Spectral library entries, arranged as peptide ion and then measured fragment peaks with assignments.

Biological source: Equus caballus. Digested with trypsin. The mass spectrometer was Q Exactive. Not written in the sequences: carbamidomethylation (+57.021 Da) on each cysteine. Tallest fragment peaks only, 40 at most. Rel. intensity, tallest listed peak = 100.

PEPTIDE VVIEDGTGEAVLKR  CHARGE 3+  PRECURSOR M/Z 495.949
  171.149(100) (a2)
  143.118(59)
  199.144(44) (b2)
  175.119(41) (y1)
  772.469(36) (y7)
  215.139(34) (int. IE-CO)
  586.404(29) (y5)
  1045.565(27) (y10)
  416.299(21) (y3)
  930.537(19) (y9)
  185.165(18)
  660.405(17)
  243.134(15) (int. IE)
  1174.608(13) (y11)
  129.103(13)
  820.436(13)
  515.367(12) (y4)
  303.214(12) (y2)
  102.056(11) (Imm-E)
  227.066(9) (int. ED-H2O)
  465.773(9) (y9++)
  715.447(9) (y6)
  578.802(9) (y11-H2O++)
  873.517(8) (y8)
  159.077(7) (int. GT)
  188.140(7)
  523.287(7) (y10++)
  559.357(6)
  131.082(6) (int. GT-CO)
  460.288(6)
  187.071(5) (int. GE)
  385.136(5)
  587.808(5) (y11++)
  386.738(5) (y7++)
  286.188(5) (y2-NH3)
  367.125(4)
  245.077(4) (int. ED)
  1156.599(4) (y11-H2O)
  141.066(4) (int. GT-H2O)
  569.799(4)
Estimated probability: 99%

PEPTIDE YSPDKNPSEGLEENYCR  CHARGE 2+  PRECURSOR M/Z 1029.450
  1353.578(100) (y11)
  129.103(49)
  341.182(33) (int. PDK)
  1467.620(26) (y12)
  455.227(23) (int. PDKN)
  213.088(22) (int. PD)
  175.119(21) (y1)
  1040.445(20) (y8)
  136.076(15) (Imm-Y)
  226.119(15)
  612.259(15) (y4)
  138.055(14)
  110.072(12)
  687.309(12) (b6-H2O)
  244.130(11) (int. DK)
  705.321(10) (b6)
  230.114(10)
  437.215(10)
  741.300(10) (y5)
  1256.516(9) (y10)
  1450.594(9) (y12-NH3)
  449.482(9)
  835.882(9)
  223.108(9) (a2)
  1336.557(9) (y11-NH3)
  438.199(8)
  870.340(8) (y6)
  1169.485(8) (y9)
  301.187(8)
  904.901(7)
  590.293(7)
  323.172(7)
  208.109(6)
  204.087(4)
  185.093(4) (int. SP)
Estimated probability: 99%

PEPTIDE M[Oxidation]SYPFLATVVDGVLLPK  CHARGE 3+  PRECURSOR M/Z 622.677
  244.166(100) (y2)
  272.125(44) (int. VDG)
  398.139(34) (b3)
  385.209(31) (int. DGVL)
  235.075(24) (b2)
  173.129(24) (int. TV-CO)
  129.103(23) (y1-H2O)
  120.081(23) (Imm-F)
  840.520(22) (y8)
  245.129(22) (int. PF)
  357.250(19) (y3)
  136.076(19) (Imm-Y)
  642.260(19) (b5)
  226.156(18) (y2-H2O)
  147.113(17) (y1)
  217.134(16) (int. PF-CO)
  741.451(16) (y7)
  358.213(16) (int. PFL)
  626.424(15) (y6)
  270.182(14) (int. GVL)
  155.082(13)
  498.294(13)
  512.288(11)
  755.345(11) (b6)
  371.193(10) (int. VVDG)
  171.150(10)
  909.417(9) (b8-H2O)
  737.334(9) (b6-H2O)
  163.112(9)
  201.124(9) (int. TV)
  429.250(8) (int. PFLA)
  484.277(8)
  268.166(8)
  470.334(8) (y4)
  244.130(7)
  130.087(7) (y1-NH3)
  343.198(7)
  334.139(6) (b3-CH4SO)
  207.080(6) (a2)
  456.283(6)
Estimated probability: 99%

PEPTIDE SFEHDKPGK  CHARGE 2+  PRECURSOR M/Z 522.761
  207.113(100) (a2)
  110.072(43) (Imm-H)
  301.188(31) (y3)
  129.103(29) (y1-H2O)
  301.059(23)
  300.063(22)
  120.081(21) (Imm-F)
  235.108(21) (b2)
  167.056(20)
  253.094(20) (int. HD)
  299.063(16)
  341.188(14) (y6++)
  267.109(14) (int. EH)
  381.189(13) (int. HDK)
  249.098(12) (int. EH-H2O)
  204.135(12) (y2)
  396.704(11) (y7-H2O++)
  544.309(10) (y5)
  364.126(10) (int. EHD-H2O)
  681.367(10) (y6)
  162.092(9)
  332.182(9) (y6-H2O++)
  130.086(9) (y1-NH3)
  283.177(9) (y3-H2O)
  102.055(8) (Imm-E)
  346.975(8)
  429.283(8) (y4)
  147.113(8) (y1)
  168.055(7)
  492.222(7)
  616.237(7) (b5)
  186.124(7) (y2-H2O)
  169.052(7)
  387.699(6)
  382.137(6) (int. EHD)
  526.300(6) (y5-H2O)
  226.119(5)
  221.104(3)
Estimated probability: 99%

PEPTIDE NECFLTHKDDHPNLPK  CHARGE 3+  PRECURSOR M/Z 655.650
  244.166(100) (y2)
  110.072(60) (Imm-H)
  216.098(46) (a2)
  212.103(44) (int. PN)
  129.103(43) (y1-H2O)
  120.081(42) (Imm-F)
  102.056(39) (Imm-E)
  133.043(37) (Imm-C(cam))
  568.346(35) (y5)
  147.113(29) (y1)
  226.155(27) (y2-H2O)
  199.072(26)
  280.112(25) (int. CF-CO)
  244.093(22) (b2)
  325.188(21) (int. PNL)
  226.083(20) (b2-H2O)
  308.107(14) (int. CF)
  157.061(14)
  181.061(13)
  404.124(12) (b3)
  239.114(12) (int. TH)
  496.216(12) (int. HKDD)
  130.087(12) (y1-NH3)
  129.066(12)
  185.056(11)
  357.250(11) (y3)
  633.273(11)
  171.077(11)
  705.406(10) (y6)
  935.463(9) (y8)
  253.093(8) (int. DH)
  272.071(8)
  1063.558(8) (y9)
  683.303(8)
  651.332(8) (y11++)
  313.115(8)
  266.162(8) (int. HK)
  1058.508(7)
  300.065(7)
  297.193(7)
Estimated probability: 99%